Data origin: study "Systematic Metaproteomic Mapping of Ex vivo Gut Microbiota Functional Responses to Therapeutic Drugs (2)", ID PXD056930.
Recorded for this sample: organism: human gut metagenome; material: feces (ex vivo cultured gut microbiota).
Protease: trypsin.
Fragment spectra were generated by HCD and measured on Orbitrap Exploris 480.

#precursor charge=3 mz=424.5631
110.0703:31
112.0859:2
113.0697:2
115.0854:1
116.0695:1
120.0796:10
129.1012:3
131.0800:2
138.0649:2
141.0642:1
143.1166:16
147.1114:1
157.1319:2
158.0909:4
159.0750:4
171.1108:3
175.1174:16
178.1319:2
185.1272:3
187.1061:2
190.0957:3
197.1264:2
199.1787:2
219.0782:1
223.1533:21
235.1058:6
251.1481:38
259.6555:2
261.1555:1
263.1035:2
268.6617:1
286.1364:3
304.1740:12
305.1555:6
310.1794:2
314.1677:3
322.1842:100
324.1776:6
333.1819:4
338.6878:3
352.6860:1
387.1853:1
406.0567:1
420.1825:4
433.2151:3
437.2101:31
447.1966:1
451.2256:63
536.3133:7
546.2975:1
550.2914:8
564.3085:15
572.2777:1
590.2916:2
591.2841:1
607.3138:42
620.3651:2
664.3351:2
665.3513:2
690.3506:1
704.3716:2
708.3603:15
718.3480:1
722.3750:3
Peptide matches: {"HLAEITGIDFR": "99%"}
PTMs: none
Theoretical neutral mass: 1270.6670 Da
Intensity explained: 91%
Bond coverage: 8 of 10
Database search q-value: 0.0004
Observed mass: 1270.667 Da
Matched peaks:
ion	m/z
imm. H	110.0703
imm. R-NH3	112.0859
imm. F	120.0796
internal TG-CO	131.0800
internal TG-H2O	141.0642
internal GI-CO	143.1166
internal LA-CO	157.1319
y1-NH3	158.0909
internal TG	159.0750
internal GI	171.1108
y1	175.1174
internal LA	185.1272
a2	223.1533
b2	251.1481
internal GID	286.1364
b3-H2O	304.1740
y2-NH3	305.1555
internal LAE	314.1677
b3	322.1842
b6-H2O^2	324.1776
b6^2	333.1819
b7-H2O^2	352.6860
internal TGID	387.1853
y3-NH3	420.1825
b4-H2O	433.2151
y3	437.2101
b4	451.2256
a5	536.3133
b5-H2O	546.2975
y4	550.2914
b5	564.3085
y5-NH3	590.2916
y5	607.3138
b6	665.3513
y6-H2O	690.3506
b7-H2O	704.3716
y6	708.3603
b7	722.3750